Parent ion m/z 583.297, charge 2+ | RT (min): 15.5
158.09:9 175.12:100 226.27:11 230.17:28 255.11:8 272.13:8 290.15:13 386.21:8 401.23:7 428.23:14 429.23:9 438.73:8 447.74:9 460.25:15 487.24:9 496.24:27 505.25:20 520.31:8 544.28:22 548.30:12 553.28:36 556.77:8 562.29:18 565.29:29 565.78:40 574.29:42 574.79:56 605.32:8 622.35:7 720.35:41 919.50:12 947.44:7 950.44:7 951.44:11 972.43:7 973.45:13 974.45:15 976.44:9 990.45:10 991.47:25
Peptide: [TMT6plex]-GGGFGDRDR [99%]
Modifications: a TMT 6/10/11-plex tag on the N-terminus | Elemental formula: C45[13C]4H77N16[15N]O16 | Calculated monoisotopic mass: 1164.5839 Da | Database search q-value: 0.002 | Protein's organism: Homo sapiens | Observed mass: 1164.579 Da | Order not shown by the fragments: G1-G3
Peak annotations: 158.09 is y1-NH3; 175.12 is y1; 230.17 is whole tag; 272.13 is y2-H2O; 290.15 is y2; 401.23 is b3; 428.23 is y3-H2O; 438.73 is b7²⁺; 487.24 is b8-H2O²⁺; 496.24 is b8²⁺; 520.31 is a4; 548.30 is b4; 574.29 is precursor-H2O²⁺; 574.79 is precursor-NH3²⁺; 605.32 is b5; 720.35 is b6; 974.45 is b8-NH3; 991.47 is b8

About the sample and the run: Organism of origin: Homo sapiens. Experimental condition: strain: SaOS-2; material: osteosarcoma cells; tmt mix: MST4 overexpression and empty vector control, three replicates each. Enzymatic digestion was performed using trypsin. The measurements used Orbitrap Fusion as the mass spectrometer and HCD for fragmentation.